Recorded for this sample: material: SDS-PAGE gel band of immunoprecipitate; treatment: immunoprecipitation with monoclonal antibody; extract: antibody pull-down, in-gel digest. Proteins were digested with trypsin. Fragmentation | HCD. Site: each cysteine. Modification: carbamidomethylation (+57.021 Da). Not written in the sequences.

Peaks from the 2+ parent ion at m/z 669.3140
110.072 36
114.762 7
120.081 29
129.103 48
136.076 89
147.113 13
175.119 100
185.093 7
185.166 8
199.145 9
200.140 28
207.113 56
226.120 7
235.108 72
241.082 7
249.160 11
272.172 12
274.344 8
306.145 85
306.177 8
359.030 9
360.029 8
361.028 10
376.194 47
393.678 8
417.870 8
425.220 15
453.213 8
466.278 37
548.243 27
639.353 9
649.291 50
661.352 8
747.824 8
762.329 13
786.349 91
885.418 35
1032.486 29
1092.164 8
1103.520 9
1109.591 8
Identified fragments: y1 = 175.119; y3 = 376.194; y5 = 548.243; y6 = 649.291; y7 = 786.349; y7^2 = 393.678; y8 = 885.418; y9 = 1032.486; y10 = 1103.520; b2 = 235.108; b3 = 306.145; b4 = 453.213; a2 = 207.113; a4 = 425.220; imm. H = 110.072; imm. F = 120.081; imm. Y = 136.076
What it could be:
1. AYAFVHTGDNSR (prob. 0.99)
PTMs: none; Formula: C58H84N18O19; Monoisotopic mass: 1336.6160 Da; Precursor error: -1.9 ppm; Backbone bonds with an ion: 8 of 11; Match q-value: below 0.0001; Protein: Anaphase-promoting complex subunit 7 (ANAPC7, Q9UJX3); Taxon: Homo sapiens